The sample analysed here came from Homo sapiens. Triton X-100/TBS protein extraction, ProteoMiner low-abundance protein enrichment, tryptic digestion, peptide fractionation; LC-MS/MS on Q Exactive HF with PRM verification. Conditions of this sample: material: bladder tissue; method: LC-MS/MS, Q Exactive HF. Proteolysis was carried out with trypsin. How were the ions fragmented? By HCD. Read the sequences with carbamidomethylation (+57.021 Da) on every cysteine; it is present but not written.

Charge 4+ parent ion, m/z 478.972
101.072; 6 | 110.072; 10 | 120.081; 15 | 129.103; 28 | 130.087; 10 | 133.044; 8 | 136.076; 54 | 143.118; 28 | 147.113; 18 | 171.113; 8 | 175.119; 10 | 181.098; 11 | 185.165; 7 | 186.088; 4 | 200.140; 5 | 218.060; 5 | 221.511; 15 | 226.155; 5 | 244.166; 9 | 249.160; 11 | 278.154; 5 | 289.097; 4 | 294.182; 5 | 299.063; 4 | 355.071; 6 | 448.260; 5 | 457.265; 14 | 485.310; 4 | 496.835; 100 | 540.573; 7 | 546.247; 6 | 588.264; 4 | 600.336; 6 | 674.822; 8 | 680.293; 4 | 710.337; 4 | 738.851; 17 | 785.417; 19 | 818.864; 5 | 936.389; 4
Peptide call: IYCGAGVQKDHENYMK (good, 90%)
Backbone bonds with an ion: 7 of 15
Taxon: Homo sapiens
Precursor neutral mass: 1911.859 Da
Assigned peaks:
101.072,imm Q
110.072,imm H
129.103,y1-H2O
130.087,y1-NH3
133.044,imm C(cam)
136.076,imm Y
147.113,y1
186.088,GAG internal
249.160,a2
278.154,y2
289.097,CGA internal
546.247,y14³⁺
588.264,y9-NH3²⁺
674.822,y11²⁺
710.337,y12²⁺
738.851,y13²⁺
818.864,y14²⁺
936.389,y7